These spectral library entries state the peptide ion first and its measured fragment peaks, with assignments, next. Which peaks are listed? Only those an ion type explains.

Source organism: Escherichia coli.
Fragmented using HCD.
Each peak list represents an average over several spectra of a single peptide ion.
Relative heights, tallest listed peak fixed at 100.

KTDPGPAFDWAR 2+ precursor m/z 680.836
1016.5014;100 = y9
345.1792;43 = b3
159.0925;27 = Imm-W
175.1205;22 = y1
432.2397;22 = y3
508.7546;13 = y9 2+
862.4324;13 = y7
919.4499;12 = y8
672.3332;10 = parent-NH3 2+
1232.5778;9 = y11
1131.5389;9 = y10
120.0819;9 = Imm-F
Match probability: 0.99

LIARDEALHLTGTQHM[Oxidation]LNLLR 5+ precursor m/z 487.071
110.0716;100 = Imm-H
199.1806;51 = a2
769.4200;23 = b7
175.1193;22 = y1
650.3451;21 = y11 2+
711.4510;21 = y6-CH4SO
618.3487;20 = y11-CH4SO 2+
775.4469;16 = y6
515.3355;15 = y4
706.8864;14 = y12 2+
674.8871;13 = y12-CH4SO 2+
227.1757;9 = b2
510.2843;9 = b9 2+
456.7579;8 = y7 2+
599.8214;8 = y10 2+
424.7591;7 = y7-CH4SO 2+
882.5030;7 = b8
288.2032;7 = y2
741.4218;7 = a7
401.2860;6 = y3
101.0713;5 = Imm-Q
Match probability: 0.99

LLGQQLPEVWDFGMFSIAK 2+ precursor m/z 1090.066
1526.7384;100 = y13
227.1754;80 = b2
314.1446;78 = int(GQQ)
199.1805;69 = a2
540.3149;54 = b5
900.4634;53 = y8
101.0715;47 = Imm-Q
299.1716;46 = int(LGQ)
1201.5675;42 = y10
326.1712;36 = int(PEV)
412.2553;35 = b4
120.0809;34 = Imm-F
1015.4882;33 = y9
418.2659;33 = y4
565.3354;33 = y5
753.3970;32 = y7
627.2749;32 = int(PEVWD)
129.1025;30 = y1-H2O
523.2895;30 = b5-NH3
218.1497;23 = y2
147.1127;21 = y1
512.3203;19 = a5
201.1233;18 = y2-NH3
512.2465;15 = int(PEVW)
653.3981;15 = b6
1300.6362;12 = y11
636.3726;11 = b6-NH3
130.0863;10 = y1-NH3
200.1395;9 = y2-H2O
Match probability: 0.99

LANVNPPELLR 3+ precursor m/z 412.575
627.3824;100 = y5
175.1188;63 = y1
724.4353;56 = y6
362.7232;35 = y6 2+
157.1338;35 = a2
299.1720;32 = b3
185.1285;26 = b2
530.3317;24 = y4
314.1998;17 = y5 2+
401.2885;17 = y3
158.0928;17 = y1-NH3
512.3152;12 = y4-H2O
Match probability: 0.99